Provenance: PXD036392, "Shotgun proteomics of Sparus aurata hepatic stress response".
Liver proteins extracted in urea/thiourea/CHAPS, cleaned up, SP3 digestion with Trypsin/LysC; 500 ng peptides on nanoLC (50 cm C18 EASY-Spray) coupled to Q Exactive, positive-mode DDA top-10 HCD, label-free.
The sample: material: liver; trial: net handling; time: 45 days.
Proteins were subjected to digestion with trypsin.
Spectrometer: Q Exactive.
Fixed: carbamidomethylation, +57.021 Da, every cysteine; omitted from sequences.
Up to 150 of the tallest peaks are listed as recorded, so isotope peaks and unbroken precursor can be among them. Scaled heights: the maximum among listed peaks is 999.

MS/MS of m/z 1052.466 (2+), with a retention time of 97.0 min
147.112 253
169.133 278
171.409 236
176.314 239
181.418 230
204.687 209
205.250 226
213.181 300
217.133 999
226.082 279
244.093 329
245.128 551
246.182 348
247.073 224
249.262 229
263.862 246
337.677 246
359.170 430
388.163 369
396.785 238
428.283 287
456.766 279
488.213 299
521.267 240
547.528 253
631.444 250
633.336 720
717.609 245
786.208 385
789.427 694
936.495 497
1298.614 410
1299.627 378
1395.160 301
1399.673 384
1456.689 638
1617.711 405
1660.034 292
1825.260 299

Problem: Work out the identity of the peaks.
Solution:
mz,ion
147.112,y1
246.182,y2
633.336,y5
789.427,y7
936.495,y8
1298.614,y11
1399.673,y12
1456.689,y13
245.128,b2
359.170,b3
488.213,b4
217.133,a2
226.082,int NE-H2O
244.093,int NE
388.163,int CNI
1299.627,y11 M+1

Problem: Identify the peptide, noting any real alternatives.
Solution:
1) PFNECGTCTTFGVCNIVK [99%]

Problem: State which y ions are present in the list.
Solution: y1, y2, y5, y7, y8, y11, y12 and y13.